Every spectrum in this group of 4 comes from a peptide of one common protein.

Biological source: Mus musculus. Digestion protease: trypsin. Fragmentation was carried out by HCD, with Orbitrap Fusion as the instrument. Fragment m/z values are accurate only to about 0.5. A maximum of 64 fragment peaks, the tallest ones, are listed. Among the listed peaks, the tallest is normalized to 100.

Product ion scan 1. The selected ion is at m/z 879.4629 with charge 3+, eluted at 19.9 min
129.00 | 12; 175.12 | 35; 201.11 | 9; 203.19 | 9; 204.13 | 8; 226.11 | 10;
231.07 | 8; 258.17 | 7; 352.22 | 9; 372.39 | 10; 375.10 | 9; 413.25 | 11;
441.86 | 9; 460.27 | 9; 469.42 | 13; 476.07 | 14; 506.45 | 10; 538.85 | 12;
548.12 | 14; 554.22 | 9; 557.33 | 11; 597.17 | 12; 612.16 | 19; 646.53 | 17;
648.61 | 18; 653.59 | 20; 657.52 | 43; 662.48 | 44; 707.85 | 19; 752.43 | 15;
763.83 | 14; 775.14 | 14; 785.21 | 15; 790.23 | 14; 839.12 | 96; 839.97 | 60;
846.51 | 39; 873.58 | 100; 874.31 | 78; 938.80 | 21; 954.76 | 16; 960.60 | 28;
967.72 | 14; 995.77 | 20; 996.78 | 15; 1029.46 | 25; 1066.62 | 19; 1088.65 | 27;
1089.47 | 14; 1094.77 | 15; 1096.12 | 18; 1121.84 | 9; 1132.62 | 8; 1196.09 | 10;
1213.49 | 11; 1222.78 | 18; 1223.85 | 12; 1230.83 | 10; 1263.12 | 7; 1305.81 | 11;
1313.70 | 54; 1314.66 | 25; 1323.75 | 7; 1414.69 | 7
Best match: LPSDRPSNKVQTPQQDQAGITSIR
Confidence: 0.99
Peak labels:
873.58: prec-H2O^3
839.12: b15^2
1313.70: y12
662.48: b12^2
657.52: y12^2
175.12: y1
960.60: y9
1088.65: y10
1314.66: y12+i
653.59: b12-H2O^2
707.85: y13^2
612.16: b11^2
1222.78: b11
648.61: y12-H2O^2 or b6-H2O
646.53: y6
1094.77: b10
548.12: b10^2
775.14: b14^2
1089.47: y10+i
1223.85: b11+i
413.25: b4
1305.81: b12-H2O
375.10: y3
1414.69: y13
1323.75: b12

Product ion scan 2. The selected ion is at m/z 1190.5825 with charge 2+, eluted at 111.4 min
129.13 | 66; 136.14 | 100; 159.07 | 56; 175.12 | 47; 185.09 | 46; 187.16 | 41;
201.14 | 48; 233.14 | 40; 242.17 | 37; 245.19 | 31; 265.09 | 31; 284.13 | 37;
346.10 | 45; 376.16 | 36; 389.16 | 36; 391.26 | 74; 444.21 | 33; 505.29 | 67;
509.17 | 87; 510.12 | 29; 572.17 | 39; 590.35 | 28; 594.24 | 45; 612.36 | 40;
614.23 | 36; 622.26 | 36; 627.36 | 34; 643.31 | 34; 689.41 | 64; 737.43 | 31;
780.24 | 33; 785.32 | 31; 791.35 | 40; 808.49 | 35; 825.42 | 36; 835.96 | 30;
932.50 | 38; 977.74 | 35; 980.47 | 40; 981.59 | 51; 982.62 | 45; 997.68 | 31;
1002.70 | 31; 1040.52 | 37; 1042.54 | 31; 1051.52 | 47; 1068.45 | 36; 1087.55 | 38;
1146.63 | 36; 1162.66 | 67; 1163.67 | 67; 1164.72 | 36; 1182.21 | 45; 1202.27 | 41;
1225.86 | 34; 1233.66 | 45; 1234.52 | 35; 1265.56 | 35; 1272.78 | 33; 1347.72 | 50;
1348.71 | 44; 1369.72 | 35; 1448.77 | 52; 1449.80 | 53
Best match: YTEDIFYTNAGCTLVALNPFK
Confidence: 0.99
Peak labels:
509.17: b4
391.26: y3
505.29: y4
1162.66: y11
129.13: y1-H2O
689.41: y6
1449.80: y14+i
1448.77: y14
1347.72: y13
1233.66: y12
1348.71: y13+i
932.50: b7
622.26: b5
376.16: b3-H2O
1234.52: y12+i
1002.70: y9
265.09: b2
510.12: b4+i

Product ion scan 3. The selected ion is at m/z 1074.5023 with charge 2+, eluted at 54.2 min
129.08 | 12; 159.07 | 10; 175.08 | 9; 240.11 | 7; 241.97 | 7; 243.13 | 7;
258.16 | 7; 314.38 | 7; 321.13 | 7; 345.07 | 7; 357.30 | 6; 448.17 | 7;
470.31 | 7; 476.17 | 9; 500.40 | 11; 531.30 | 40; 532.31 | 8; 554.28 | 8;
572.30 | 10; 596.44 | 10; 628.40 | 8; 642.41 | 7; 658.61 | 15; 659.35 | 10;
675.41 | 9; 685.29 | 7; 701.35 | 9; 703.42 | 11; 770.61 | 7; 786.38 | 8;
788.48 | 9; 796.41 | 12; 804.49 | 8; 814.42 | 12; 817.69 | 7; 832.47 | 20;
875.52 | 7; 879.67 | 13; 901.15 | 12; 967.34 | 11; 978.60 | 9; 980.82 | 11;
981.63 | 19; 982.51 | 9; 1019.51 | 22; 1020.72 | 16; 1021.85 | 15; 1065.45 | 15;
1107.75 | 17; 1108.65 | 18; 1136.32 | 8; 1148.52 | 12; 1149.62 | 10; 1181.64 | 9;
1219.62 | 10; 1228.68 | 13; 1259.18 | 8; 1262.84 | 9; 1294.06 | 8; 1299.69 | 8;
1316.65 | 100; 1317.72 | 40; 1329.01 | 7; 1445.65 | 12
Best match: MSSGLGGLEPAEGSSEQPLCAK
Confidence: 0.99
Peak labels:
1316.65: y13
1317.72: y13+i
531.30: y5
1019.51: y10
832.47: b9
1065.45: prec-H2O^2
129.08: y1-H2O
1445.65: y14
1148.52: y11
814.42: b9-H2O
703.42: b8
659.35: y6
1149.62: y11+i
572.30: b7-H2O
1219.62: y12
675.41: a8
476.17: b5
788.48: y7
1299.69: y13-NH3
804.49: a9
532.31: y5+i
345.07: b4-H2O
642.41: y6-NH3
875.52: y8
321.13: y3
448.17: a5
685.29: b8-H2O

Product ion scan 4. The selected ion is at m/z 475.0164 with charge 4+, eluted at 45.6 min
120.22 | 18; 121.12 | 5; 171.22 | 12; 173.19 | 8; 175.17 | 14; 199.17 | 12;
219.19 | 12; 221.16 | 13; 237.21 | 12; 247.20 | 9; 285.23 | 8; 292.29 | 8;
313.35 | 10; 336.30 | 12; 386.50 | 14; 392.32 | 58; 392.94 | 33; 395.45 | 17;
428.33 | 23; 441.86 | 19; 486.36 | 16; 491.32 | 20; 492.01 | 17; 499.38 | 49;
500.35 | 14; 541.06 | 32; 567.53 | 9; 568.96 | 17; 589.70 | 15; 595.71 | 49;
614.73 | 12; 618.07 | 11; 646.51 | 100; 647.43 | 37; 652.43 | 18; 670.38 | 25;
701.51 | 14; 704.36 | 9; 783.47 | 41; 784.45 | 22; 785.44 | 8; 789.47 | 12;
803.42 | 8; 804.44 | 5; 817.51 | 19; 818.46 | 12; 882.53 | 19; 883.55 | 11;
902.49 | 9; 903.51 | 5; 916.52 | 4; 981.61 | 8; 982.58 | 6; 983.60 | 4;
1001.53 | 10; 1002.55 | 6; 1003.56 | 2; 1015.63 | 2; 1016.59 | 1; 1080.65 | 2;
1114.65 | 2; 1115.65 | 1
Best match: LSREPSFVVVHFAGPVR
Confidence: 0.99
Peak labels:
646.51: y6
392.32: y7^2
595.71: y16^3
499.38: y5
783.47: y7
647.43: y6+i
541.06: y10^2
670.38: b6
428.33: y4
784.45: y7+i
491.32: y9^2
441.86: y8^2
882.53: y8
817.51: b7
652.43: b6-H2O
120.22: Imm-F
486.36: b4
175.17: y1
500.35: y5+i
614.73: y11^2
789.47: a7
818.46: b7+i
883.55: y8+i
292.29: b5^2
173.19: a2
981.61: y9
982.58: y9+i
916.52: b8
1015.63: b9
1114.65: b10
1080.65: y10
1016.59: b9+i
1115.65: b10+i

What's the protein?
Unconventional myosin-XIX (Myo19, Q5SV80).

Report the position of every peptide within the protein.
YTEDIFYTNAGCTLVALNPFK (59-79), LSREPSFVVVHFAGPVR (521-537), MSSGLGGLEPAEGSSEQPLCAK (679-700), LPSDRPSNKVQTPQQDQAGITSIR (894-917).

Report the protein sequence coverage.
84 of 963 amino acid residues (9%).